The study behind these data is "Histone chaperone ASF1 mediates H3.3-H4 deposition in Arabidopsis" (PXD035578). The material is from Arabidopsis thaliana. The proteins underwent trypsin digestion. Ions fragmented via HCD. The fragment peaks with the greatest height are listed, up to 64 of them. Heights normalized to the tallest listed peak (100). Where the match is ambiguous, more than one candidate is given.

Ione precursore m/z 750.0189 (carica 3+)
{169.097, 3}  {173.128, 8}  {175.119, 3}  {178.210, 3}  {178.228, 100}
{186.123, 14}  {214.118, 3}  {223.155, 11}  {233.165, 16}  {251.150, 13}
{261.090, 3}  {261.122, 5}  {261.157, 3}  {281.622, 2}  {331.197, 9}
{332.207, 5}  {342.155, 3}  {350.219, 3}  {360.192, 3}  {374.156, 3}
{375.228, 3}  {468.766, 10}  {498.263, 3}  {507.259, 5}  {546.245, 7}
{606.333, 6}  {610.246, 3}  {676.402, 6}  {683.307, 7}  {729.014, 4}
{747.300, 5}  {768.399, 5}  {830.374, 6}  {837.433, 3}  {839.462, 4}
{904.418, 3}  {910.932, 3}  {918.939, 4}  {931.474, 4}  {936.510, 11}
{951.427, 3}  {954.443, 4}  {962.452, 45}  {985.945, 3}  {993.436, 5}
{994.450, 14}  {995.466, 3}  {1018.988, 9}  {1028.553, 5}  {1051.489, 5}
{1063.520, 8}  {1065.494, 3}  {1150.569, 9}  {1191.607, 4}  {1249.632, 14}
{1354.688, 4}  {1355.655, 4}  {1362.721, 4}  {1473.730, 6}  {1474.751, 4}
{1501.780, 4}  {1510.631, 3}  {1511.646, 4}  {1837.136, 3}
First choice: FLSGLRPQEYYFHC[Carbamidomethyl]M[Oxidation]AGR (prob. 90%)
Theoretical neutral mass: 2247.0354 Da
Intensity explained: 28%
Bond coverage: 7 of 17
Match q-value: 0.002
Neutral mass: 2247.035 Da
Residues whose order the peaks leave open: F1-L2, S3-E9, C14-G17
Assigned peaks:
962.452,y16-CH4SO²⁺
233.165,a2
994.450,y16²⁺
683.307,y6-CH4SO
546.245,y5-CH4SO
830.374,y7-CH4SO
1028.553,b9
747.300,y6
993.436,y8-CH4SO
1191.607,b10
1354.688,b11
374.156,y6²⁺
342.155,y6-CH4SO²⁺
175.119,y1
261.157,b2
985.945,y16-NH3²⁺
610.246,y5
Likely co-fragmented peptide: HLVSPEAIDYLDK, 2+, precursor 750.39. Ions: b2 251.150, b3 350.219, y7 837.433, y10 1150.569, y11 1249.632, y12 1362.721